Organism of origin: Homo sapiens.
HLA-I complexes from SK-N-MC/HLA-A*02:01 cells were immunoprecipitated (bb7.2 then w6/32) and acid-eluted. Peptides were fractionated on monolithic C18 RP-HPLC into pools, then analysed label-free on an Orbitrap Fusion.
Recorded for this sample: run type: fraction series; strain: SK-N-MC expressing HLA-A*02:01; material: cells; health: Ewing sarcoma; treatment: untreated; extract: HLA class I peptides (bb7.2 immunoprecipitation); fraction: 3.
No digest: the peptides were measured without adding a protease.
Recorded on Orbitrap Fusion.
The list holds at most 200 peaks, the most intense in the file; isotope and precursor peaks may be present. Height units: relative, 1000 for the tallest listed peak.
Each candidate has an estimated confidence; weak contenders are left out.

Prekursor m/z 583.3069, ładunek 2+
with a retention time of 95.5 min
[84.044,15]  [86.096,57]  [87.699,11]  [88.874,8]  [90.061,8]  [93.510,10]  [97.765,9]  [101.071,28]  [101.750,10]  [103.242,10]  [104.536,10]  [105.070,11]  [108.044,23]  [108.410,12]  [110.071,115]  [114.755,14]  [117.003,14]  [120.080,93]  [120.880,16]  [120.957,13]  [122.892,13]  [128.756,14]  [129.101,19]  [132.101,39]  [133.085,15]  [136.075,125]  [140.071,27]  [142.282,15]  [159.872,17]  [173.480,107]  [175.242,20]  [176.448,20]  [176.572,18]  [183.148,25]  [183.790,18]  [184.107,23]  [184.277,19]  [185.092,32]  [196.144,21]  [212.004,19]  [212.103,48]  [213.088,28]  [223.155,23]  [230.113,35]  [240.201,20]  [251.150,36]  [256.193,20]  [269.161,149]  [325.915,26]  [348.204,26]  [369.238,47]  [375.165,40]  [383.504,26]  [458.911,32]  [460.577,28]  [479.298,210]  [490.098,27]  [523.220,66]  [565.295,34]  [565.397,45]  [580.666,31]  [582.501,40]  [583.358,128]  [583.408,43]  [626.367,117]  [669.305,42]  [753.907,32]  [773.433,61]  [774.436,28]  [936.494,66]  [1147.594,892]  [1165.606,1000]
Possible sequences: {"QTYFFPIHL": "99%"}
Modifications: none
Chemical formula: C59H80N12O13
Calculated monoisotopic mass: 1164.5968 Da
Precursor mass error: +2.1 ppm
Cleavages seen: 6 of 8
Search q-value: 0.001
Source protein: DnaJ homolog subfamily C member 11 (DNAJC11, Q9NVH1)
Residues: 372-380
Order not shown by the fragments: Q1-T2, P6-I7
Labelled peaks:
* 132.101 = y1
* 269.161 = y2
* 479.298 = y4
* 626.367 = y5
* 773.433 = y6
* 936.494 = y7
* 230.113 = b2
* 251.150 = y2-H2O
* 212.103 = b2-H2O
* 213.088 = b2-NH3
* 375.165 = b3-H2O
* 523.220 = b4-NH3
* 669.305 = b5-H2O
* 101.071 = a1
* 1165.606 = parent
* 348.204 = int PIH
* 84.044 = Q-NH3 immonium
* 86.096 = L/I immonium
* 110.071 = H immonium
* 120.080 = F immonium
* 136.075 = Y immonium
* 774.436 = y6 M+1